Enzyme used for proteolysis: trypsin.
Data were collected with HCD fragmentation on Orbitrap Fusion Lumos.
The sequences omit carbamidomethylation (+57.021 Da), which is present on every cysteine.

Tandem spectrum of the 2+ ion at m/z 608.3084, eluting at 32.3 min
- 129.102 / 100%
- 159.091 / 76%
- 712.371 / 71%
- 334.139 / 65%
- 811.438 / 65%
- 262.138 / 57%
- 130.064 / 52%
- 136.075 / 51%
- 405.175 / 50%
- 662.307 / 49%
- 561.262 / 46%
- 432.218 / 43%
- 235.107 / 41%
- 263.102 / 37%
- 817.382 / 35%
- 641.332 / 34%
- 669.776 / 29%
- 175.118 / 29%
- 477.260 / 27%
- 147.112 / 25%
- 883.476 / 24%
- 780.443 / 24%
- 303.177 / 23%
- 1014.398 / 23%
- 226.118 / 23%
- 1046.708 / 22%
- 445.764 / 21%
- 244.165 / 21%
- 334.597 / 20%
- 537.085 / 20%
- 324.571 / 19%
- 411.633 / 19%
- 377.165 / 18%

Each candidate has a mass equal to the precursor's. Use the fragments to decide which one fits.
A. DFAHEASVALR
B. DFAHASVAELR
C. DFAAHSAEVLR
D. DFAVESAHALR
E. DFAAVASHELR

Answer: E

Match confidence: very high, 99%
Ion assignments:
* 175.118 = y1
* 235.107 = a2
* 263.102 = b2
* 334.139 = b3
* 405.175 = b4
* 477.260 = y9^2+
* 641.332 = y5
* 662.307 = b7
* 712.371 = y6
* 811.438 = y7